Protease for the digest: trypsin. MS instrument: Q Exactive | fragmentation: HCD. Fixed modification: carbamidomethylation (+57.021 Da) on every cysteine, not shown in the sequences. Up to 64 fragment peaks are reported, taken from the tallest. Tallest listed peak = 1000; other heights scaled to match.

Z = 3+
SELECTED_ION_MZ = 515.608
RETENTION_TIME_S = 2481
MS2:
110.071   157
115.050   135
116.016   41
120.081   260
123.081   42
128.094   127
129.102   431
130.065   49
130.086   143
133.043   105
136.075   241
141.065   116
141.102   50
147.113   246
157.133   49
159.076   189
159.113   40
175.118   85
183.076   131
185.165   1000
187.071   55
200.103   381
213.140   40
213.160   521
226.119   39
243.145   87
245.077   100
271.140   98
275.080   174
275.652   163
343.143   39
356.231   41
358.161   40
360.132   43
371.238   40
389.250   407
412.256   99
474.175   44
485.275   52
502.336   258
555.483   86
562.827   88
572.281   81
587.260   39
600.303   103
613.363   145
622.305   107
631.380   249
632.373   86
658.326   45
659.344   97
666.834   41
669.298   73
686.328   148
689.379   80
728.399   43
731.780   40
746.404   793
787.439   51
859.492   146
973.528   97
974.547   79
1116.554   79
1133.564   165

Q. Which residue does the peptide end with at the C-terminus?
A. Lysine, K.

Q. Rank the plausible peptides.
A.
* VLAQCNIDELK[+114.0429]K [near certain]

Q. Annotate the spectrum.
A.
185.165  a2
746.404  y5
213.160  b2
129.102  y1-H2O
389.250  y2
200.103  int AQ
502.336  y3
631.380  y4
147.113  y1
275.080  int CN
1133.564  y8
686.328  b6
859.492  y6
613.363  y4-H2O
130.086  y1-NH3
622.305  y9-H2O++
133.043  imm(C(cam))
600.303  int DELK[+114.0429]
245.077  int DE
412.256  b4
973.528  y7
572.281  b5
669.298  b6-NH3
485.275  int ELK[+114.0429]
658.326  y10-NH3++
474.175  int AQCN
360.132  int AQC
728.399  y5-H2O
666.834  y10++
356.231  int LK[+114.0429]
358.161  int IDE
371.238  y2-H2O

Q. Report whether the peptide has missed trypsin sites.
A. The peptide contains none.

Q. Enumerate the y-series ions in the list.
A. y1, y2, y3, y4, y5, y6, y7, y8 and y10.

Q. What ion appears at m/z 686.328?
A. The ion b6 accounts for m/z 686.328: the first 6 residues (VLAQCN), charge 1+.